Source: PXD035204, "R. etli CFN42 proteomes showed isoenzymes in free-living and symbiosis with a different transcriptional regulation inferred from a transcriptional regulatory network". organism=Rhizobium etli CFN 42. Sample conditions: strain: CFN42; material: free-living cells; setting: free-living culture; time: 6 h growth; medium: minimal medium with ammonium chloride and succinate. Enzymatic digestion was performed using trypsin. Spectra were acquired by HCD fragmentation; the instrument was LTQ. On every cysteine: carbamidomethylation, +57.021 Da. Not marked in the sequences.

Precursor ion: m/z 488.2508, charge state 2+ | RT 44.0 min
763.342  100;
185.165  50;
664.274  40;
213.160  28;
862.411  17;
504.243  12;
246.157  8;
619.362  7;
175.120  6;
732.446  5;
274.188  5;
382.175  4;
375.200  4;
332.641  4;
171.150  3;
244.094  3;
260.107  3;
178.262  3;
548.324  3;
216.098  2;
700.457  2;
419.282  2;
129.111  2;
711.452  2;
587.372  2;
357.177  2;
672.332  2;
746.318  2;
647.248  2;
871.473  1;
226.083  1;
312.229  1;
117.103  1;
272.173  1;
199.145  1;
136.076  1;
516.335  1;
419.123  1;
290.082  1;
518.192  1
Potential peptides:
1. IVVCEEAR	almost certain
Bond coverage: 7 of 7
Observed mass: 974.487 Da
Annotated peaks: 175.120: y1; 246.157: y2; 375.200: y3; 504.243: y4; 664.274: y5; 332.641: y5 2+; 763.342: y6; 382.175: y6 2+; 862.411: y7; 213.160: b2; 312.229: b3; 647.248: y5-NH3; 746.318: y6-NH3; 185.165: a2; 171.150: VV-CO internal; 199.145: VV internal; 260.107: VC internal; 290.082: CE internal; 419.123: CEE internal; 518.192: VCEE internal